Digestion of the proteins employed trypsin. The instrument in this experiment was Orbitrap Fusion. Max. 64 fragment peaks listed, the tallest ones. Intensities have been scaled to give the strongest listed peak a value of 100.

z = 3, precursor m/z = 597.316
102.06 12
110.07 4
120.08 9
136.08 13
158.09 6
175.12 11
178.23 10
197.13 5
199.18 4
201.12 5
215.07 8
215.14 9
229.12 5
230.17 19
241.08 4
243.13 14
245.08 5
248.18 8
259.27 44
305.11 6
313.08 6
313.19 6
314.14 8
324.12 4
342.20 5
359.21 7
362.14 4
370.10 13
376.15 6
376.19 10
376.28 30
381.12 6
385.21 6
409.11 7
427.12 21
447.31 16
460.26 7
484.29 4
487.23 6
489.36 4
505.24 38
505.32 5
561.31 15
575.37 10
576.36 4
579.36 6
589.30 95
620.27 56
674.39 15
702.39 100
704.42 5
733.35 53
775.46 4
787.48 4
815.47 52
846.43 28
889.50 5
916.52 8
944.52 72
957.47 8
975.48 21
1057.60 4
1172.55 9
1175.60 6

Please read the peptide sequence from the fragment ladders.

The neutral mass calculated from the precursor m/z 597.316 and charge 3+ is 1788.926 Da.

y ladder (C-terminus first), start = water + proton (19.018):
y1 175.12: +156.10 = R
y3 376.19: +201.07 = a gap that fits N + S (order open)
y4 505.24: +129.05 = E
y5 620.27: +115.03 = D
y6 733.35: +113.08 = L/I
y7 846.43: +113.08 = L/I
y8 975.48: +129.05 = E
Interval from the last y ion to the full peptide (MH+): 814.45 = a gap (residues unknown)

b ions read from the N-terminal end; the starting point is a proton (1.007):
b1 359.21: +358.20 = E with the terminal +229.16
b2 460.26: +101.05 = T
b3 589.30: +129.04 = E
b4 702.39: +113.09 = L/I
b5 815.47: +113.08 = L/I
b6 944.52: +129.05 = E
b7 1057.60: +113.08 = L/I

From these steps alone: [+229.1629]-ETELLELLDE<201.07>R. Any L could be I.

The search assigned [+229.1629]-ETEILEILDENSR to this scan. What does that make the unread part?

The gap of 201.07 is NS, calculated 201.075.
The whole peptide comes to 1788.931 Da, against 1788.926 measured.

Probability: 0.99
Marked peaks: [(102.06, "immonium E"), (158.09, "y(1)-NH3"), (175.12, "y(1)"), (201.12, "int. LD-CO"), (215.14, "int. EI-CO"), (229.12, "int. LD"), (230.17, "cleaved tag"), (243.13, "int. EI"), (245.08, "int. DE"), (342.20, "int. ILD"), (359.21, "b(1)"), (376.19, "y(3)"), (460.26, "b(2)"), (487.23, "y(4)-H2O"), (505.24, "y(4)"), (561.31, "a(3)"), (589.30, "b(3)"), (620.27, "y(5)"), (674.39, "a(4)"), (702.39, "b(4)"), (733.35, "y(6)"), (787.48, "a(5)"), (815.47, "b(5)"), (846.43, "y(7)"), (916.52, "a(6)"), (944.52, "b(6)"), (957.47, "y(8)-H2O"), (975.48, "y(8)"), (1057.60, "b(7)")]